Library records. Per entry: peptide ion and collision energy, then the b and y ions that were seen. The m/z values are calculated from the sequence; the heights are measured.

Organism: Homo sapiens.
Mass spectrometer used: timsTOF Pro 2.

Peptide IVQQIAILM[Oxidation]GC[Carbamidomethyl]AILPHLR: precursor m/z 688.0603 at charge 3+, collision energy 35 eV
341.22[44] = b3
425.26[11] = y3
469.28[36] = b4
490.28[68] = y8^2+
518.79[97] = y9^2+
522.31[100] = y4
582.36[58] = b5
592.31[58] = y10^2+
635.40[43] = y5
653.40[68] = b6
740.91[47] = y13^2+
748.48[25] = y6
766.48[37] = b7
879.57[43] = b8
979.55[38] = y8
1036.57[14] = y9
1183.61[28] = y10

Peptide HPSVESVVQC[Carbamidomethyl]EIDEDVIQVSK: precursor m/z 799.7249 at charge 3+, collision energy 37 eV
333.21[79] = y3
418.22[92] = b8^2+
421.22[88] = b4
461.27[51] = y4
550.26[54] = b5
562.26[82] = b10^2+
573.31[81] = y10^2+
574.36[49] = y5
626.78[69] = b11^2+
637.29[78] = b6
673.42[51] = y6
683.33[73] = b12^2+
736.36[96] = b7
788.45[70] = y7
835.43[63] = b8
912.41[44] = b16^2+
917.49[45] = y8
963.49[100] = b9
1032.52[55] = y9
1032.98[70] = b18^2+
1082.52[40] = b19^2+
1123.52[34] = b10
1145.60[42] = y10
1252.56[63] = b11
1274.65[28] = y11
1365.65[55] = b12

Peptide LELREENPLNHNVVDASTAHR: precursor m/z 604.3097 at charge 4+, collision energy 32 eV
286.15[35] = y5^2+
312.18[14] = y2
321.67[43] = y6^2+
379.18[38] = y7^2+
383.21[71] = y3
442.73[49] = b7^2+
484.26[68] = y4
491.25[28] = b8^2+
535.27[19] = y10^2+
571.29[100] = y5
603.80[44] = y11^2+
604.82[45] = b10^2+
642.33[35] = y6
660.82[25] = y12^2+
673.35[8] = b11^2+
730.37[28] = b12^2+
757.36[77] = y7
765.89[26] = y14^2+
770.40[14] = b6
779.90[53] = b13^2+
856.43[13] = y8
884.45[60] = b7
886.95[48] = b15^2+
887.43[33] = y16^2+
922.47[33] = b16^2+
955.50[17] = y9
1069.54[13] = y10
1094.58[21] = b9
1208.63[17] = b10

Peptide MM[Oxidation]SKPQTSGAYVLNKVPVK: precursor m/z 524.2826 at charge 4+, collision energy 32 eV
221.65[76] = y4^2+
246.18[46] = y2
343.23[100] = y3
360.16[45] = b6^2+
442.30[55] = y4
454.20[37] = b8^2+
530.33[69] = y9^2+
565.85[32] = y10^2+
570.40[43] = y5
594.36[86] = y11^2+
649.30[28] = b12^2+
684.44[57] = y6
688.40[51] = y13^2+
797.52[28] = y7
800.96[41] = y15^2+
896.59[42] = y8
907.40[28] = b8
964.42[43] = b9
1035.46[47] = b10
1059.66[28] = y9
1198.52[5] = b11

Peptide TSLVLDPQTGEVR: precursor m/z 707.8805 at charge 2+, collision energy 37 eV
302.17[72] = b3
401.24[100] = b4
514.32[35] = b5
629.35[47] = b6
786.41[100] = y7
854.46[34] = b8
901.44[50] = y8
1014.52[29] = y9
1113.59[39] = y10
1141.57[67] = b11

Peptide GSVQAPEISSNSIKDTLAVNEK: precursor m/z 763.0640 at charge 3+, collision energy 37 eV
244.13[21] = b3
372.19[43] = b4
390.20[42] = y3
443.22[50] = b5
489.27[29] = y4
509.28[49] = y9^2+
540.28[57] = b6
560.30[3] = y5
666.36[36] = y12^2+
669.32[31] = b7
673.39[38] = y6
709.88[51] = y13^2+
753.39[63] = y14^2+
782.40[22] = b8
874.46[36] = y16^2+
889.46[47] = y8
922.98[100] = y17^2+
949.50[40] = b19^2+
958.50[51] = y18^2+
1022.53[29] = y19^2+
1072.07[67] = y20^2+
1130.64[31] = y10